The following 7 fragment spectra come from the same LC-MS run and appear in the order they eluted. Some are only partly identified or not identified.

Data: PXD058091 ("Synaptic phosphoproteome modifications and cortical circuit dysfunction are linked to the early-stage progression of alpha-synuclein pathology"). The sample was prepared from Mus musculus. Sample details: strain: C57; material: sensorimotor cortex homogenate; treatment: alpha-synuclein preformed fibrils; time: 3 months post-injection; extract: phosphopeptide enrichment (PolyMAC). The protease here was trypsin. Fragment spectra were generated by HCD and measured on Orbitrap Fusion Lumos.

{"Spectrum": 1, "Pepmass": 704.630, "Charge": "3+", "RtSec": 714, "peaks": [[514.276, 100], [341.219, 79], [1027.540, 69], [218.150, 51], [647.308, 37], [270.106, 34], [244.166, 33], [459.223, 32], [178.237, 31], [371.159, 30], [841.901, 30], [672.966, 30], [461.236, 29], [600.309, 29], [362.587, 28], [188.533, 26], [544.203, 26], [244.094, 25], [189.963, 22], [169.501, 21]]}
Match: SS[Phospho]SAENQEGDPGTDKSTPPK - 0.30; or SSS[Phospho]AENQEGDPGTDKSTPPK - 0.30; or S[Phospho]SSAENQEGDPGTDKSTPPK - 0.30
The fragments leave the site open.
Fragment assignments, taking the likeliest candidate: 514.276 is y10²⁺ | 341.219 is y3 | 1027.540 is y10 | 244.166 is y2 | 371.159 is int DPGT | 244.094 is b3-H3PO4

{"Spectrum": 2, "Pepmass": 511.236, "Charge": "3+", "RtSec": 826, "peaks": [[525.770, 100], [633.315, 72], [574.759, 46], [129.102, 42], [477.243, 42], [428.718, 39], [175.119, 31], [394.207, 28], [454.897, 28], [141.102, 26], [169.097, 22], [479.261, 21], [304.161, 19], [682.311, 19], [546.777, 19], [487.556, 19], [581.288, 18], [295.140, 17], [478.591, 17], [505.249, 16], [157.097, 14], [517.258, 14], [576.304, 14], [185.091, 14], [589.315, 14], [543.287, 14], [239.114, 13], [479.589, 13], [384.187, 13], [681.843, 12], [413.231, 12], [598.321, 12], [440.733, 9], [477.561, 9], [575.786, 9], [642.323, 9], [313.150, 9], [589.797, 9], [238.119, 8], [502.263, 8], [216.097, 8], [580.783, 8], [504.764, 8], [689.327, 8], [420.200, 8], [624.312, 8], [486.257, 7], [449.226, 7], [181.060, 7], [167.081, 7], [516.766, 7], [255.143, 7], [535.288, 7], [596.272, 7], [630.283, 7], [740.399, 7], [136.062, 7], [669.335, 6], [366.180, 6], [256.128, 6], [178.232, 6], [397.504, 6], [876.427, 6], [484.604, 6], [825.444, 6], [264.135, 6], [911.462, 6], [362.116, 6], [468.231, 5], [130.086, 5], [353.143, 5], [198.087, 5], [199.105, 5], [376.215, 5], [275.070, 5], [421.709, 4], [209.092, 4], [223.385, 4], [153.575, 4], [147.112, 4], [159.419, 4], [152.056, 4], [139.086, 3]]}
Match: APSQPPS[Phospho]PTREER - 0.98
PTMs: phosphorylation on S7
Fragment assignments: 525.770 is y9-H3PO4²⁺ | 633.315 is y11-H3PO4²⁺ | 574.759 is y9²⁺ | 477.243 is y8-H3PO4²⁺ | 428.718 is y7-H3PO4²⁺ | 175.119 is y1 | 394.207 is y6²⁺ | 141.102 is a2 | 169.097 is b2 | 304.161 is y2 | 682.311 is y11²⁺ | 487.556 is y12³⁺ | 295.140 is int PSQ-H2O | 157.097 is int PS-CO | 185.091 is int PS | 384.187 is b4 | 681.843 is y12-H3PO4²⁺ | 313.150 is int PSQ | 589.797 is y10-H3PO4²⁺ | 238.119 is b3-H2O | 216.097 is int SQ | 167.081 is int PS-H2O | 366.180 is b4-H2O | 256.128 is b3 | 198.087 is int SQ-H2O | 199.105 is int PT

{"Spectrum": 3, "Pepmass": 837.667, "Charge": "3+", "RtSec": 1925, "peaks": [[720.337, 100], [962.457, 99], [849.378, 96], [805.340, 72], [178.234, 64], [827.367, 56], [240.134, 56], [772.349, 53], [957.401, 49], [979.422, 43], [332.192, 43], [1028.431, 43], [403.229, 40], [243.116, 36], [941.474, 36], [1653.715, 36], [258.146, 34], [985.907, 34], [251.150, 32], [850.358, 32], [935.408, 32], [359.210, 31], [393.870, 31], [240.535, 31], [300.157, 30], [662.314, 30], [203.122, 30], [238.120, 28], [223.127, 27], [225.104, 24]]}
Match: KMVSSEGS[Phospho]TES[Phospho]EHLEGMEAGQK - 0.30; or KMVSSEGST[Phospho]ES[Phospho]EHLEGMEAGQK - 0.20; or KMVSSEGS[Phospho]T[Phospho]ESEHLEGMEAGQK - 0.15; or KMVSS[Phospho]EGSTES[Phospho]EHLEGMEAGQK - 0.05
The fragments leave the site open.
Fragment assignments, taking the likeliest candidate: 720.337 is y7 | 962.457 is y9 | 849.378 is y8 | 332.192 is y3 | 403.229 is y4 | 243.116 is b2-NH3 | 258.146 is y2-NH3 | 359.210 is b3 | 300.157 is int LEG | 662.314 is b6

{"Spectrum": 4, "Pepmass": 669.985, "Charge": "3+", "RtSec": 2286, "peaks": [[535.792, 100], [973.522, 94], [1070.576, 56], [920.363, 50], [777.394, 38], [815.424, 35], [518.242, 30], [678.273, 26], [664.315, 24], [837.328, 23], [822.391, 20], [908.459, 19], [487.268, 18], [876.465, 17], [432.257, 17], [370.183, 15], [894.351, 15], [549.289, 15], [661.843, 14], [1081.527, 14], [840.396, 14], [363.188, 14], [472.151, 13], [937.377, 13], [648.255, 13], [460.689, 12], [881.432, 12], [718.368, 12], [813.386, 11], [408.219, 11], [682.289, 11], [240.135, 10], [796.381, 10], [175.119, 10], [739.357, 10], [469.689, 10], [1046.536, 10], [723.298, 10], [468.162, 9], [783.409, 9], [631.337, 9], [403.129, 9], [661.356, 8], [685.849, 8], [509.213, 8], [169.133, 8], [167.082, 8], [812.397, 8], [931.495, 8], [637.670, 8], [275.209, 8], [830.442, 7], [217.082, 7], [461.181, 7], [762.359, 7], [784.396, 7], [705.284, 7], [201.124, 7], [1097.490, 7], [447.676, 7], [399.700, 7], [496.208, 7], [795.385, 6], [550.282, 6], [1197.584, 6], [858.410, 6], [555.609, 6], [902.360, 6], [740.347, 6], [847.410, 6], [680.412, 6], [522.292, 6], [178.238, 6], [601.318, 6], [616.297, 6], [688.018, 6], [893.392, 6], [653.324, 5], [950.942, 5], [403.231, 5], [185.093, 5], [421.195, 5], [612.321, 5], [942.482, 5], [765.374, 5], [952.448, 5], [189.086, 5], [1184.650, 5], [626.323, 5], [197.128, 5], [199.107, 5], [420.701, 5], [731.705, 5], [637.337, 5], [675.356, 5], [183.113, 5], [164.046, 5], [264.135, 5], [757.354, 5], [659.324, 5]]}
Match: SGRS[Phospho]PTGNTPPVIDSVSEK - 0.70; or S[Phospho]GRSPTGNTPPVIDSVSEK - 0.25
The fragments leave the site open.
Fragment assignments, taking the likeliest candidate: 535.792 is y10²⁺ | 973.522 is y9 | 1070.576 is y10 | 920.363 is b9-H2O | 777.394 is y7 | 664.315 is y6 | 837.328 is b8 | 487.268 is y9²⁺ | 876.465 is y8 | 370.183 is b4-H3PO4 | 549.289 is y5 | 840.396 is b9-H3PO4 | 363.188 is y3 | 648.255 is b6-H2O | 460.689 is b9-H2O²⁺ | 739.357 is b8-H3PO4 | 469.689 is b9²⁺ | 468.162 is b4 | 509.213 is b10-H2O²⁺ | 169.133 is int PV-CO | 217.082 is int SE | 461.181 is b9-NH3²⁺ | 522.292 is int PPVID | 952.448 is y18-NH3²⁺ | 189.086 is int SE-CO | 197.128 is int PV | 199.107 is int PT | 420.701 is b9-H3PO4²⁺

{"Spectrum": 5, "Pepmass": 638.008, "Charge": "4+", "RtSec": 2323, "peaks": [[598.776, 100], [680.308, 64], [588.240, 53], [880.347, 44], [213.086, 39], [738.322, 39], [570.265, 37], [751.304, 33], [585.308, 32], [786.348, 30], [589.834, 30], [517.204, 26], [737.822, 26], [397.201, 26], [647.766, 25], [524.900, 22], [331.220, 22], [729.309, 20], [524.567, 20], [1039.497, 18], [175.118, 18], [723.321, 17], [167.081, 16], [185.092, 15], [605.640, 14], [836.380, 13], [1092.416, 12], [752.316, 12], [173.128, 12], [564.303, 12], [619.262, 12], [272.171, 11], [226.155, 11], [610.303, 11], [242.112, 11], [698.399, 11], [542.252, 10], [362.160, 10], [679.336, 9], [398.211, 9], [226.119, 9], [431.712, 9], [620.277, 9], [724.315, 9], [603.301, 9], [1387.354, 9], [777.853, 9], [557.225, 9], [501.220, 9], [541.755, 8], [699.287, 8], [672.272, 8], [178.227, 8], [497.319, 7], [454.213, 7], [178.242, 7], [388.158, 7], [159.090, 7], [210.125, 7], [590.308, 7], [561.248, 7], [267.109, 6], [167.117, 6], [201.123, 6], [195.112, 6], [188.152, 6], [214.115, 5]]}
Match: SYHEAYEPDYGGGYS[Phospho]PSYDRR - 0.99
PTMs: phosphorylation on S15
Fragment assignments: 598.776 is y11-H3PO4²⁺ | 680.308 is y12-H3PO4²⁺ | 588.240 is b5 | 880.347 is b7 | 213.086 is int PD | 738.322 is y13-H3PO4²⁺ 13C | 570.265 is y10-H3PO4²⁺ | 751.304 is b6 | 786.348 is y14-H3PO4²⁺ | 517.204 is b4 | 737.822 is y13-H3PO4²⁺ | 397.201 is y6²⁺ | 647.766 is y11²⁺ | 331.220 is y2 | 175.118 is y1 | 167.081 is int PS-H2O | 185.092 is int PS | 1092.416 is b9 | 542.252 is y9-H3PO4²⁺ 13C | 431.712 is y7-H3PO4²⁺ | 557.225 is y14³⁺ | 541.755 is y9-H3PO4²⁺ | 388.158 is b3 | 267.109 is int HE

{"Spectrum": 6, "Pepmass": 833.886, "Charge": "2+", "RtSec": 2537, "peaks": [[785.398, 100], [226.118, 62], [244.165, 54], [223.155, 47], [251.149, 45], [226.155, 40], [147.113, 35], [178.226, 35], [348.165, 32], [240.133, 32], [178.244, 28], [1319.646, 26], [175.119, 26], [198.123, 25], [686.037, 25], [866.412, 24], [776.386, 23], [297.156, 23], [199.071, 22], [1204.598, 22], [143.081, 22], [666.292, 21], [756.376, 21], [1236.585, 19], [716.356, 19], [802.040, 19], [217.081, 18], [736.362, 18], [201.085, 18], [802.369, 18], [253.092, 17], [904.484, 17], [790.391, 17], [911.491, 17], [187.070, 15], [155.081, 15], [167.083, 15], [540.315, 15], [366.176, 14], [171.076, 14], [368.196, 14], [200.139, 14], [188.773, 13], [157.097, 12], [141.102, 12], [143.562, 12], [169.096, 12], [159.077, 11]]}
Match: HLDHYTVYNLS[Phospho]PK - 0.98
PTMs: phosphorylation on S11
Fragment assignments: 244.165 is y2 | 223.155 is a2 | 251.149 is b2 | 226.155 is y2-H2O | 147.113 is y1 | 348.165 is b3-H2O | 866.412 is b7 | 666.292 is b5 | 540.315 is y5-H3PO4 | 366.176 is b3

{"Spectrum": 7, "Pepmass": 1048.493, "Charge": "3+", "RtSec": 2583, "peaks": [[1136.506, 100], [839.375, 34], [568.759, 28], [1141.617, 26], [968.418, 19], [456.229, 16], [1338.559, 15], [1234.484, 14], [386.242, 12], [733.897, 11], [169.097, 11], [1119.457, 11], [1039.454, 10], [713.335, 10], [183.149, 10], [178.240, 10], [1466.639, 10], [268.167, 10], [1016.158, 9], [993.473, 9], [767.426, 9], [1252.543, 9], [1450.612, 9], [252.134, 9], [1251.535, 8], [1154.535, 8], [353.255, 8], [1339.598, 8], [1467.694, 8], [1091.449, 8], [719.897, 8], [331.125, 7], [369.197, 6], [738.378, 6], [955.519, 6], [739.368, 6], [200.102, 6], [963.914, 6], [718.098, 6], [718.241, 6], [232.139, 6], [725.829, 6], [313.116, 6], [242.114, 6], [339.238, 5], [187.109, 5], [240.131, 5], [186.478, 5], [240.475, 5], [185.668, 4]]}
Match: LGPLKEEKADSVAGAIQSDPAEGS[Phospho]QESHGR - 0.90
PTMs: phosphorylation on S24
Fragment assignments: 1136.506 is y11-H3PO4 | 839.375 is y8-H3PO4 | 568.759 is y11-H3PO4²⁺ | 968.418 is y9-H3PO4 | 456.229 is y4 | 1338.559 is y13-H3PO4 | 1234.484 is y11 | 733.897 is b15²⁺ | 169.097 is int PA | 1039.454 is y10-H3PO4 | 713.335 is y6 | 1466.639 is y14-H3PO4 | 268.167 is b3 | 767.426 is b7 | 1252.543 is y12-H3PO4 13C | 1251.535 is y12-H3PO4 | 331.125 is int QSD | 369.197 is y3 | 200.102 is int AGA | 232.139 is y2 | 313.116 is int QSD-H2O | 339.238 is int PLK | 187.109 is int SV